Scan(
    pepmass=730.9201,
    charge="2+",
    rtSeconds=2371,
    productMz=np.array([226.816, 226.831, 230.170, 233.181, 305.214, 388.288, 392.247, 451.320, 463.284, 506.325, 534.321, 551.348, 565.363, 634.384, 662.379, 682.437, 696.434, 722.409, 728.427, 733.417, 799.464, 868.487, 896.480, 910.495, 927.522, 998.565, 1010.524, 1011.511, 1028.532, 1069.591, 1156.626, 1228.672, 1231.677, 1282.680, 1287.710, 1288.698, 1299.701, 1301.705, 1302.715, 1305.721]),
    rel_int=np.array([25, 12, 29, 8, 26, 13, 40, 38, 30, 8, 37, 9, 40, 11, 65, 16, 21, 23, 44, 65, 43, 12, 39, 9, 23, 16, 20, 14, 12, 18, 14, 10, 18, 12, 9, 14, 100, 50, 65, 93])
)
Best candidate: [TMTpro]-SAAQAYNK[TMTpro] (confidence 0.99)
Modifications: a TMTpro tag on the N-terminus and a TMTpro tag on K8 | Elemental formula: C52[13C]14H107N13[15N]4O19 | Monoisotopic mass: 1459.8280 Da | Error: -1.6 ppm | Backbone bonds with an ion: 7 of 7 | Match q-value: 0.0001 | Protein match: Uncharacterized protein (Bd0075, Q6MRK3) | Observed mass: 1459.826 Da | Residues the ladder does not order: none
Peak annotations: y1+ at 451.320 | y2+ at 565.363 | y3+ at 728.427 | y4+ at 799.464 | y5+ at 927.522 | y6+ at 998.565 | y7+ at 1069.591 | b1+ at 392.247 | b2+ at 463.284 | b3+ at 534.321 | b4+ at 662.379 | b5+ at 733.417 | b6+ at 896.480 | b7+ at 1010.524 | y5-NH3+ at 910.495 | a3+ at 506.325 | a4+ at 634.384 | a6+ at 868.487 | precursor-NH3++ at 722.409 | cleaved tag at 305.214

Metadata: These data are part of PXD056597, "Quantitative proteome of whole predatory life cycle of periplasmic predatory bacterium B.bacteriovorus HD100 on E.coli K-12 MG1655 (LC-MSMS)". organism=Bdellovibrio bacteriovorus HD100. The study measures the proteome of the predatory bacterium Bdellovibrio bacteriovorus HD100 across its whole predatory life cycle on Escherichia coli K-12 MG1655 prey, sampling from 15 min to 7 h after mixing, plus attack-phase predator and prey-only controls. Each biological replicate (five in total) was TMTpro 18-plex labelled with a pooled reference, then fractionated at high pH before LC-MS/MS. The digestion used trypsin. Mass spectrometer used: Orbitrap Fusion Lumos.